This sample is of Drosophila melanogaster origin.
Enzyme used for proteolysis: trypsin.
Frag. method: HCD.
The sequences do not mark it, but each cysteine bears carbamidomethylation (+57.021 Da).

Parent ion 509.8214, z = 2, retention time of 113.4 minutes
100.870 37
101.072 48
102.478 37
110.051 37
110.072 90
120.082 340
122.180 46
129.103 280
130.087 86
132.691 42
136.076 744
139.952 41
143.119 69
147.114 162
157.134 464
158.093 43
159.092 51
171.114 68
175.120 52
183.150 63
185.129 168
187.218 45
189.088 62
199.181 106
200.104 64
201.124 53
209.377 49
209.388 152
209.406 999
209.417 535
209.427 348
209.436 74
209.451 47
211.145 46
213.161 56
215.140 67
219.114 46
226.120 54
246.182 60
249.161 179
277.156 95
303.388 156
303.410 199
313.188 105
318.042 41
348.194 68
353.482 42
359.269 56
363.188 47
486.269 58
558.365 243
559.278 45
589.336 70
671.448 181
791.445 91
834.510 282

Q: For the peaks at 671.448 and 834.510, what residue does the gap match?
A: With a residue mass of 163.063, tyrosine (Y) matches the gap of 163.062.

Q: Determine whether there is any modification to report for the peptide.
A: No, nothing to report.

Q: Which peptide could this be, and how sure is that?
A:
1. ALYIAQLVK: confident, 99%

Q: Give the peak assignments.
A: Imm-Q (101.07), y1-H2O+ (129.10), y1-NH3+ (130.09), Imm-Y (136.08), y1+ (147.11), a2+ (157.13), b2+ (185.13), y2+ (246.18), internal IAQ (313.19), b3+ (348.19), y3+ (359.27), y5+ (558.37), y6+ (671.45), y7+ (834.51)

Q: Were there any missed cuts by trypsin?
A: Zero missed sites.

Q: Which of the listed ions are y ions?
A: y1, y2, y3, y5, y6 and y7.

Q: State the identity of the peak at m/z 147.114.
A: The peak at m/z 147.114 is the ion y1+, which here means the last residue (K), charge 1+.